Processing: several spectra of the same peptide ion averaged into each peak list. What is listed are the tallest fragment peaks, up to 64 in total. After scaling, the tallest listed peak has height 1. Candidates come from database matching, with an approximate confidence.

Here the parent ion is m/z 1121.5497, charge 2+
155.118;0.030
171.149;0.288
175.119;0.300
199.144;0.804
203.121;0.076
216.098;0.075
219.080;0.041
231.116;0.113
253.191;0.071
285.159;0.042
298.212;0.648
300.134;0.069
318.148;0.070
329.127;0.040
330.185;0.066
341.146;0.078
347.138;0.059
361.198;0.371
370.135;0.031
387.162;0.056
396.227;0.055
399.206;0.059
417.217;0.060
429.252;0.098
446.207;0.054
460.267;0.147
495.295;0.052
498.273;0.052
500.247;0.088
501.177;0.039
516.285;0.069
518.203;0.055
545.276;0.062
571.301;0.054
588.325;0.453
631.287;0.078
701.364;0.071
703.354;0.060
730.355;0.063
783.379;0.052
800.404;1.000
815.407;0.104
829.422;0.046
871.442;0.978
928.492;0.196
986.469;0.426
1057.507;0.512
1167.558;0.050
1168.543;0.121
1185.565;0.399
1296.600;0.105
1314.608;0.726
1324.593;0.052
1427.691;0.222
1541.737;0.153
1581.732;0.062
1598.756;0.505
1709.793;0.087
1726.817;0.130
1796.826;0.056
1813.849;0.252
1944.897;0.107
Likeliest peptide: VVVMSQGNIEQADAPDQVWR (99%)
Theoretical neutral mass: 2241.0848 Da
Bonds covered: 16 of 19
Protein match: Sulfate/thiosulfate import ATP-binding protein CysA (cysA, P16676)
Stretches of unproven order: E10-A12
Fragment ions: y6+ (800.404), y7+ (871.442), b2+ (199.144), y11+ (1314.608), b3+ (298.212), y14+ (1598.756), y4+ (588.325), y8+ (986.469), y2+ (361.198), y1+ (175.119), a2+ (171.149), y16+ (1813.849), y12+ (1427.691), b9+ (928.492), y13+ (1541.737), y3+ (460.267), y15+ (1726.817), int. VM (231.116), y17+ (1944.897), y11-H2O+ (1296.600), b8+ (815.407), b4+ (429.252), y15-NH3+ (1709.793), int. PDQ (341.146), int. VM-CO (203.121), int. SQ (216.098), b7+ (701.364), int. VMS (318.148), int. QGN (300.134), b5+ (516.285), int. VVM (330.185), y14-NH3+ (1581.732), int. VVMS (417.217), y5+ (703.354), int. MSQ (347.138), int. SQGN (387.162), y16-NH3+ (1796.826), int. VMSQ (446.207), y4-NH3+ (571.301), b5-H2O+ (498.273), y6-NH3+ (783.379), int. GNI (285.159), int. MS (219.080), int. MSQ-H2O (329.127)

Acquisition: Origin (species): Escherichia coli. The technique used to fragment the peptides was HCD.